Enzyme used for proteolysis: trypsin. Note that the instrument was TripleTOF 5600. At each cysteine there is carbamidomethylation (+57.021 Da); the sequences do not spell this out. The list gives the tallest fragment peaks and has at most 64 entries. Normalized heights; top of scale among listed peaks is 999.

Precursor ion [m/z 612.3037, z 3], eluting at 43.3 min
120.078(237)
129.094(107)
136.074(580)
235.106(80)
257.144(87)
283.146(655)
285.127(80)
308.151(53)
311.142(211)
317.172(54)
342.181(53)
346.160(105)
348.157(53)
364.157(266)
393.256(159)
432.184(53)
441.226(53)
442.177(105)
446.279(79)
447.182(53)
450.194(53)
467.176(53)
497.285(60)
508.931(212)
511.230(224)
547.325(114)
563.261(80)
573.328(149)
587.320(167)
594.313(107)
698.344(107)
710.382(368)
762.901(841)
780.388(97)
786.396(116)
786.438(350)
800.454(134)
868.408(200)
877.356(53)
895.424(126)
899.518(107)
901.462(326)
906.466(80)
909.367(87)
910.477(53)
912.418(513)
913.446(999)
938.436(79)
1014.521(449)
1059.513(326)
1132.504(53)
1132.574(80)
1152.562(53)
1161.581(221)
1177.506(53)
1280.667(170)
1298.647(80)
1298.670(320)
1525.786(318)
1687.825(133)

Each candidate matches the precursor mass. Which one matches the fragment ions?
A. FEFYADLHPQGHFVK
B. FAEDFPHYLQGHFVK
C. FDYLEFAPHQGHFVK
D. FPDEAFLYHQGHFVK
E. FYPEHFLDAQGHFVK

The peptide is FYPEHFLDAQGHFVK (E).

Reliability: almost certain, 99%
Matched peaks: 136.074 is imm Y | 257.144 is y4-NH3^2 | 283.146 is a2 | 311.142 is b2 | 393.256 is y3 | 441.226 is int(GHFV) | 508.931 is y13^3 | 511.230 is int(PEHF) | 587.320 is y5 | 762.901 is y13^2 | 786.438 is y7 | 901.462 is y8 | 1014.521 is y9 | 1280.667 is y11-H2O | 1298.670 is y11 | 1687.825 is y14